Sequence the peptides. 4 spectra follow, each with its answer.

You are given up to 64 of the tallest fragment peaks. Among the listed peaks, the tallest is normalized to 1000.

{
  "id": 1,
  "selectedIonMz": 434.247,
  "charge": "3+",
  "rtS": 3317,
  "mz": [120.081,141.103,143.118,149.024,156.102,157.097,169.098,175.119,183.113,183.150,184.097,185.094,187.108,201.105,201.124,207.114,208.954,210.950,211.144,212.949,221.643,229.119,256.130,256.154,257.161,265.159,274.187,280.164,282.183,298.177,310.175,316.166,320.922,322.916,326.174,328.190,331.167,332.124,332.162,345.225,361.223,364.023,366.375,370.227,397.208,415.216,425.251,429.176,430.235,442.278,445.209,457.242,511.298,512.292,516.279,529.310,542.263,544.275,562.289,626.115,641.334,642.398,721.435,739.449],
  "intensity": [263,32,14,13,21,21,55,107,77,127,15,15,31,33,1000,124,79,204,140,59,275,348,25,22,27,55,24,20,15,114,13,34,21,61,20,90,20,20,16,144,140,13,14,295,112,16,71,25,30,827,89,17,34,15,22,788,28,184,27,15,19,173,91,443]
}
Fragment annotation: 201.124 = a2, 442.278 = y4, 529.310 = y5, 739.449 = y7, 229.119 = b2, 370.227 = y7^2+, 221.643 = y4^2+, 120.081 = F immonium, 544.275 = b5-H2O, 642.398 = y6, 345.225 = y3, 211.144 = internal-PL, 361.223 = y7-H2O^2+, 183.150 = internal-PL-CO, 298.177 = internal-PLS, 397.208 = b4-H2O, 175.119 = y1, 721.435 = y7-H2O, 328.190 = b3, 425.251 = y4-NH3, 169.098 = internal-PA, 265.159 = y5^2+, 511.298 = y5-H2O, 141.103 = internal-PA-CO, 187.108 = internal-VS, 257.161 = y2-NH3, 562.289 = b5, 256.130 = internal-SPA, 274.187 = y2, 256.154 = y5-H2O^2+, 157.097 = internal-SP-CO, 280.164 = internal-PLS-H2O, 641.334 = b6-H2O, 415.216 = b4, 332.162 = internal-SFP, 185.094 = internal-SP, 310.175 = b3-H2O
Best match: DLVSFPLSPAVR
Posterior probability: 0.99
Backbone bonds with an ion: 10 of 11; Organism: Homo sapiens; Observed mass: 1299.719 Da; Order taken from the database: D1-L2

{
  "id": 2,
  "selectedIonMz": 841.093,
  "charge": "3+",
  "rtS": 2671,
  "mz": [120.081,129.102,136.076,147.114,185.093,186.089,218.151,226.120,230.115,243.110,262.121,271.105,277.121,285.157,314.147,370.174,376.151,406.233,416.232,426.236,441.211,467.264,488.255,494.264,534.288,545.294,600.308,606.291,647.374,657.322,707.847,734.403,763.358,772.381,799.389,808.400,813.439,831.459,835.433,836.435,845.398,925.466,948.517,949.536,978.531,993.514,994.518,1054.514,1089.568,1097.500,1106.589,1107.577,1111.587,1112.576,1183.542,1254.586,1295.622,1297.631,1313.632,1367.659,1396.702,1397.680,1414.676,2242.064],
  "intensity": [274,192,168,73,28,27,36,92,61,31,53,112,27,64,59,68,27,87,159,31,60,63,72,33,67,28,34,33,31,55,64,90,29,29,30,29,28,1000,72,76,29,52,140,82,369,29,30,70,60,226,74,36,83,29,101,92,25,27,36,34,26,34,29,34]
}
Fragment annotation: 831.459 = y8, 978.531 = y9, 120.081 = F immonium, 129.102 = y1-H2O, 136.076 = Y immonium, 416.232 = y8^2+, 948.517 = b9, 226.120 = internal-PQ, 734.403 = y7, 406.233 = y4, 1111.587 = b10, 836.435 = b8 isotope, 1106.589 = y10, 147.114 = y1, 835.433 = b8, 534.288 = y5, 707.847 = b13^2+, 230.115 = internal-TQ, 1089.568 = y10-NH3, 657.322 = b12^2+, 218.151 = y2, 1313.632 = b12, 600.308 = internal-PPEIY, 1397.680 = b13-NH3, 606.291 = internal-PQGPPE, 494.264 = b5-H2O, 426.236 = internal-PSLQ, 647.374 = y6, 1414.676 = b13, 845.398 = b15^2+, 763.358 = b14-NH3^2+, 813.439 = y8-H2O, 185.093 = internal-PS, 186.089 = internal-QG, 1396.702 = b13-H2O, 1295.622 = b12-H2O
Best match: KTPQGPPEIYSDTQFPSLQSTAK isolated at M+1
Posterior probability: 0.90
Backbone bonds with an ion: 13 of 22; Organism: Homo sapiens; Observed mass: 2520.257 Da (M+1 peak); Order taken from the database: K1-E8, S11-D12, S20-T21

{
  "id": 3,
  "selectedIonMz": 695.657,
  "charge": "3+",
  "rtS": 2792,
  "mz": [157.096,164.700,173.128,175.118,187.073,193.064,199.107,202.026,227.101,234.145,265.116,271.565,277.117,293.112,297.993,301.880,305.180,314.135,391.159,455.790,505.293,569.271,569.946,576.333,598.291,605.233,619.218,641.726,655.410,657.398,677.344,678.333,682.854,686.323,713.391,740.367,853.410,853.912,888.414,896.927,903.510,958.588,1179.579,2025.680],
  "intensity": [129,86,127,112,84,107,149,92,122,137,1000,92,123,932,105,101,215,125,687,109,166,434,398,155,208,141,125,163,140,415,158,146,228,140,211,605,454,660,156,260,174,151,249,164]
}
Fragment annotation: 265.116 = a2, 293.112 = b2, 853.912 = y16^2+ isotope, 740.367 = y14^2+, 853.410 = y16^2+, 896.927 = y17^2+, 1179.579 = y11, 682.854 = y13^2+, 305.180 = y3, 713.391 = y7, 598.291 = y17^3+, 505.293 = y5, 888.414 = y17-NH3^2+, 576.333 = y6, 199.107 = internal-PE-CO, 234.145 = y2, 314.135 = internal-ESP, 227.101 = internal-PE
Best match: YESPEN(deam)GKSTMFHATVASK
Posterior probability: 0.99
Backbone bonds with an ion: 10 of 18; Organism: Homo sapiens; Observed mass: 2083.949 Da; Order taken from the database: Y1-E2, P4-E5, G7-K8, S9-F12, T15-V16, S18-K19

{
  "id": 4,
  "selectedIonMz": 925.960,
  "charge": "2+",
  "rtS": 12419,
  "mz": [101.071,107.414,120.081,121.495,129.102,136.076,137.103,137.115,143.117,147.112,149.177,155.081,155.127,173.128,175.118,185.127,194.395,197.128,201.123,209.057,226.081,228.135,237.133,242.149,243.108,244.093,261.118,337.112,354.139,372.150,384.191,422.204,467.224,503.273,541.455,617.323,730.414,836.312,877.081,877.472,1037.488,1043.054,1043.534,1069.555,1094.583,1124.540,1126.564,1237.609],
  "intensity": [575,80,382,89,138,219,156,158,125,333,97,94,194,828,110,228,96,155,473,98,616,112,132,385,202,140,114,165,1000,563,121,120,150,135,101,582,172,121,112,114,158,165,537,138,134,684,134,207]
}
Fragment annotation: 354.139 = b3-H2O, 173.128 = internal-LS-CO, 1124.540 = y9, 226.081 = b2-H2O, 617.323 = y5, 101.071 = Q immonium, 372.150 = b3, 201.123 = internal-LS, 242.149 = internal-QL, 120.081 = F immonium, 147.112 = y1, 1237.609 = y10, 243.108 = internal-NQ, 730.414 = y6, 1037.488 = y8, 467.224 = b4-H2O, 244.093 = b2, 129.102 = y1-H2O, 503.273 = y4, 877.472 = y7, 228.135 = internal-IN
Best match: ENQLQLSC(cam)FINQEVK isolated at M+1
Posterior probability: 0.90
Backbone bonds with an ion: 10 of 14; Organism: Homo sapiens; Observed mass: 1849.905 Da (M+1 peak); Order taken from the database: E1-N2, L4-Q5, Q12-V14

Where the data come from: Species sampled: Homo sapiens. Peptides were generated by digestion with trypsin. Fragmented using HCD.